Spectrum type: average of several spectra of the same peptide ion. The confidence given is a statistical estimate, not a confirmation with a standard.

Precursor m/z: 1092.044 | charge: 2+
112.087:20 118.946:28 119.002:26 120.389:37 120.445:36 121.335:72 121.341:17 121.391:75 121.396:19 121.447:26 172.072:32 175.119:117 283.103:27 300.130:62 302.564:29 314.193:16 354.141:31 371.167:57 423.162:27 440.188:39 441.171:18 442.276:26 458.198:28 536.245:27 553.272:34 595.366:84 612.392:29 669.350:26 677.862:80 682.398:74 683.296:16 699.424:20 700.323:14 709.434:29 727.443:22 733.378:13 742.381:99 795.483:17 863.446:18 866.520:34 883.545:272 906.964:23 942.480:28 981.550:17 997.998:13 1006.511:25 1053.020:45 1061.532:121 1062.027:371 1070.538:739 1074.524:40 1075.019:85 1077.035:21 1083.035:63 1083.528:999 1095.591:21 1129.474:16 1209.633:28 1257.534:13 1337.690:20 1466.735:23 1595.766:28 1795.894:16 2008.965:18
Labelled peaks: y1 +R at 175.12; y5 at 612.39; y6 +S at 699.42; y8 +AL at 883.55; y12(2+) at 677.86; y13(2+) +E at 742.38; y15(2+) +LE at 863.45; y16(2+) +S at 906.96; y17(2+) +A at 942.48; y18(2+) +Q at 1006.51; b1 +(carb)-Q at 172.07; b2 +Q at 300.13; b3 +A at 371.17; b4 +S at 458.20; b6 +LE at 700.32; b18 at 2008.97; y2-17 at 314.19; y5-17 at 595.37; y6-17 at 682.40; y7-17 at 795.48; y8-17 at 866.52; y9-17 at 981.55; y10-17 at 1095.59; y11-17 at 1209.63; y12-17 at 1337.69; y12-17(2+) at 669.35; y13-17 at 1466.74; y13-18(2+) at 733.38; y14-17 at 1595.77; y16-17 at 1795.89; y18-17(2+) at 998.00; b2-17 at 283.10; b3-17 at 354.14; b4-18 at 440.19; b4-17 at 441.17; b5-18 at 553.27; b6-17 at 683.30; prec-18(2+) at 1083.04; prec-17(2+) at 1083.53; imm R-17 at 112.09
Matches:
1) (carb)-QQASLEEQNNDALSPAIRR [99%]
Modified residues: carbamylation on the N-terminus | Formula: C88H147N31O34 | Monoisotopic mass: 2182.0727 Da | Bond coverage: 10 of 18 | Protein match: Dihydrolipoyllysine-residue succinyltransferase component of 2-oxoglutarate dehydrogenase complex (sucB, P0AFG6) | Species: Escherichia coli

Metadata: Source species: Escherichia coli. Fragmentation used: HCD.